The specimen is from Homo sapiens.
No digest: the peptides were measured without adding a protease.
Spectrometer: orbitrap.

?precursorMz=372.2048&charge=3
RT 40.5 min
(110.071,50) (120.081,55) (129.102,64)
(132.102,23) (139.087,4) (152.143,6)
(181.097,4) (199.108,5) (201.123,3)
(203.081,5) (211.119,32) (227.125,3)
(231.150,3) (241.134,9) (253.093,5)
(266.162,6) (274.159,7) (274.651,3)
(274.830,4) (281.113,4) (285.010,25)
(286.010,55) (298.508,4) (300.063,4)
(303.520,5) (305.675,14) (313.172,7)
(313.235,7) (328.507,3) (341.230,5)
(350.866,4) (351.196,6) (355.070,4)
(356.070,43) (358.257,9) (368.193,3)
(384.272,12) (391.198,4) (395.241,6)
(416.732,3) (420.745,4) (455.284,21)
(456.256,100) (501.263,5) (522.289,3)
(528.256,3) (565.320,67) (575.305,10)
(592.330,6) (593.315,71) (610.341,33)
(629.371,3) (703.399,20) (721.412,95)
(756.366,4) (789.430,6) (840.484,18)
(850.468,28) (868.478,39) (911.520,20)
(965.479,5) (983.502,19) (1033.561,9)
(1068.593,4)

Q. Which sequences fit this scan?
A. ARLDHKFDL
Confidence: 99%
Runners-up: n/a

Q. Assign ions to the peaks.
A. imm(H) at 110.071 | imm(F) at 120.081 | y1 at 132.102 | b2-NH3 at 211.119 | internal DH at 253.093 | internal HK at 266.162 | a3 at 313.235 | b3 at 341.230 | internal KFD at 391.198 | b4 at 456.256 | y4 at 522.289 | internal DHKF at 528.256 | a5 at 565.320 | b5-H2O at 575.305 | b5 at 593.315 | b6-H2O at 703.399 | b6 at 721.412 | y6-H2O at 756.366 | a7 at 840.484 | b7-H2O at 850.468 | b7 at 868.478 | b8 at 983.502

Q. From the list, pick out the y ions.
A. y1 and y4.